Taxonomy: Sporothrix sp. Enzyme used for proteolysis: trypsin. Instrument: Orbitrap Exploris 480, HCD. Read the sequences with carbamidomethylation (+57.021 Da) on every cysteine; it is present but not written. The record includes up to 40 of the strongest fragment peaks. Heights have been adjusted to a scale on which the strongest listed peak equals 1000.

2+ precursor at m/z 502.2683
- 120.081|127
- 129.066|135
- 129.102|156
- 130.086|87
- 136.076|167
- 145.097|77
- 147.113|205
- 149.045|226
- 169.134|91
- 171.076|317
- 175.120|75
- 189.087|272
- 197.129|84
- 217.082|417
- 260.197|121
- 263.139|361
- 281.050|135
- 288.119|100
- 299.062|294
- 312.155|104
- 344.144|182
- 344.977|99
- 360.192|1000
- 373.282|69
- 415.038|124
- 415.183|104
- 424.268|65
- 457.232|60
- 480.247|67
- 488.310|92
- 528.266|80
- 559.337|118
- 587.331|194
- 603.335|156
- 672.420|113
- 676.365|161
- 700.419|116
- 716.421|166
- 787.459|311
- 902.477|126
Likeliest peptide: TDALDDLLK
Certainty: 0.99
PTMs: none
Calculated monoisotopic mass: 1002.5233 Da
Matched intensity: 38%
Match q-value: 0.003
Order not fixed by the main ion series: none
What each peak is: 147.11 -> y1, 260.20 -> y2, 373.28 -> y3, 488.31 -> y4, 603.34 -> y5, 716.42 -> y6, 787.46 -> y7, 902.48 -> y8, 217.08 -> b2, 288.12 -> b3, 129.10 -> y1-H2O, 130.09 -> y1-NH3, 189.09 -> a2, 344.14 -> int. LDD, 415.18 -> int. DALD, 457.23 -> int. LDDL